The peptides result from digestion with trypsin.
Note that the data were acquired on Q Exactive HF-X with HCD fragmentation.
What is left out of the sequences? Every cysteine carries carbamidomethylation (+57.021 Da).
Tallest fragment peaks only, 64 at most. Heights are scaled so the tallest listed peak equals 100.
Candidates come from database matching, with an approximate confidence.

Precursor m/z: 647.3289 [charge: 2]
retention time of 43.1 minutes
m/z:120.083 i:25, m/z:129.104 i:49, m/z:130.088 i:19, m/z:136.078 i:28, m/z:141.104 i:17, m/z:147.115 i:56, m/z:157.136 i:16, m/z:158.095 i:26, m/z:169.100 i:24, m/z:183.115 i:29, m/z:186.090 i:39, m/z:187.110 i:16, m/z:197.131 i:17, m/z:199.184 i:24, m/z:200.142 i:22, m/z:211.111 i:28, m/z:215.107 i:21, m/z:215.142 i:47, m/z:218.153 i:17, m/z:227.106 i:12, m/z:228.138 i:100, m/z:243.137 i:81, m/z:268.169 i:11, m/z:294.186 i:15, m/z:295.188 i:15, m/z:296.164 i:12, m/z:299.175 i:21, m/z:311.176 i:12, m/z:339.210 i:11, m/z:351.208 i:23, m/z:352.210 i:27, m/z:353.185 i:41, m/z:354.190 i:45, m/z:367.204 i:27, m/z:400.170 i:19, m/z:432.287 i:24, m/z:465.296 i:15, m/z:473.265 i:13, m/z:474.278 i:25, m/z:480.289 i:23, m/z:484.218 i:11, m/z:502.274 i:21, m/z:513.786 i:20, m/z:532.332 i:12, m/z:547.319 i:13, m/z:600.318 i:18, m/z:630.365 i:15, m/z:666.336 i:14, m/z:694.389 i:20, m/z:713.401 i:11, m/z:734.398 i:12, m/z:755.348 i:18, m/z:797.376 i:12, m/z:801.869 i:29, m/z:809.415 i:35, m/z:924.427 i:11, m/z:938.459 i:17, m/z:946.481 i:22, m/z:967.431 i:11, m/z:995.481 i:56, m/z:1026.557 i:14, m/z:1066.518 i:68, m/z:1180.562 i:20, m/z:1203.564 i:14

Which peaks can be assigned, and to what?
120.08 = imm(F); 129.10 = y1-H2O; 130.09 = y1-NH3; 147.12 = y1; 200.14 = a2; 211.11 = b2-NH3; 218.15 = y2; 228.14 = b2; 299.18 = b3; 432.29 = y4; 547.32 = y5; 694.39 = y6; 809.42 = y7; 938.46 = y8; 995.48 = y9; 1066.52 = y10; 1180.56 = y11

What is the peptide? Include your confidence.
INAGEDFDTLAK [0.99]

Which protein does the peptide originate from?
Foldase protein PrsA (prsA, A0AAW8RA13, Carnobacterium divergens), residues 158 to 169 (shared; other genes: 1).

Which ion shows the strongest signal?
The ion b2 gives the peak at m/z 228.138; it corresponds to the first 2 residues (IN), charge 1+.

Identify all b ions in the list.
b2 and b3.

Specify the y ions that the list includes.
y1, y2, y4, y5, y6, y7, y8, y9, y10 and y11.